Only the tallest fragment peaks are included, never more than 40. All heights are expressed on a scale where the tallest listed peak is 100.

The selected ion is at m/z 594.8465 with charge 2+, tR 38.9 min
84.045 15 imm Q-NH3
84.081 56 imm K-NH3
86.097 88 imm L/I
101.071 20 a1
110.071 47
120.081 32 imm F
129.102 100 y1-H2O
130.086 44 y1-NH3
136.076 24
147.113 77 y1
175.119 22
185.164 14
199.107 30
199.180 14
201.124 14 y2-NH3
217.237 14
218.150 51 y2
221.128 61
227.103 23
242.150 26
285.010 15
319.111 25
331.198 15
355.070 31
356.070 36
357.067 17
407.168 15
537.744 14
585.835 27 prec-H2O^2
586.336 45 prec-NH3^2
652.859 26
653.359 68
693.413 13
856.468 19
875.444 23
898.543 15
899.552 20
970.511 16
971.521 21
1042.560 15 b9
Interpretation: QAQLRNFLAK (prob. 60%)
Precursor neutral mass: 1187.678 Da

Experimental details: The biological material was derived from Mus musculus. Sample details: strain: NRAS-mutated mouse melanoma cells; material: cultured melanoma cells; medium: HAM F-12 with 10% fetal bovine serum; extract: anti-ARAF immunoprecipitation, on-bead tryptic digest. Digested with trypsin. Mass spectrometer Q Exactive HF-X, fragmentation HCD.